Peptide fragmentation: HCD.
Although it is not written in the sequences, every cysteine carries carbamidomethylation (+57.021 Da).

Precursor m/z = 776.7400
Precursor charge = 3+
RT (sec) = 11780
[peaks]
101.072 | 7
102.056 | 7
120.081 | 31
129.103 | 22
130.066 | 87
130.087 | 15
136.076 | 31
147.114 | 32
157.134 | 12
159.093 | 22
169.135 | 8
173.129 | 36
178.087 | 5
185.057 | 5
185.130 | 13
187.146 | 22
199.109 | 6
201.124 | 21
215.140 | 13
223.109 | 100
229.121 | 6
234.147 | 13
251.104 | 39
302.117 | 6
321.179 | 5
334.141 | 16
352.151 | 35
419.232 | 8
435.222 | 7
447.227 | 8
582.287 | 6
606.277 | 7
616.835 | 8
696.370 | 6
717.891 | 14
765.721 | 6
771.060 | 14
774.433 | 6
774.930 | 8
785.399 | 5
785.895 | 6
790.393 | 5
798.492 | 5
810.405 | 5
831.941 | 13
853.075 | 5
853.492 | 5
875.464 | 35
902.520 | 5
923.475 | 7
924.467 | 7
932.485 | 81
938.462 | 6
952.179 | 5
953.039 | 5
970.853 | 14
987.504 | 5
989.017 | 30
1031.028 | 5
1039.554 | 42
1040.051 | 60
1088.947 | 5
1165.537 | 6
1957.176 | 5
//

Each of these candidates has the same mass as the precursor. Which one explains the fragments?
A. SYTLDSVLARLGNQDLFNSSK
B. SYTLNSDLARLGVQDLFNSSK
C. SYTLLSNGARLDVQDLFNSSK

Chosen: B (SYTLNSDLARLGVQDLFNSSK). b and y ions with a match: 12 for A, 16 for B and 12 for C.

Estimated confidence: 99%
Interpreted peaks:
  101.072 Imm-Q
  120.081 Imm-F
  129.103 y1-H2O
  130.087 y1-NH3
  136.076 Imm-Y
  147.114 y1
  157.134 int. LA-CO
  185.130 int. LA
  187.146 int. TL-CO
  201.124 int. DL-CO
  215.140 int. TL
  223.109 a2
  229.121 int. DL
  234.147 y2
  251.104 b2
  321.179 y3
  334.141 b3-H2O
  352.151 b3
  435.222 y4
  447.227 b4-H2O
  582.287 y5
  717.891 y13^2
  771.060 parent-NH3^3
  774.433 y14^2
  774.930 y14^2 13C
  810.405 y7
  831.941 y15^2
  875.464 y16^2
  923.475 y17-H2O^2
  932.485 y17^2
  938.462 y8
  989.017 y18^2
  1031.028 y19-NH3^2
  1039.554 y19^2
  1040.051 y19^2 13C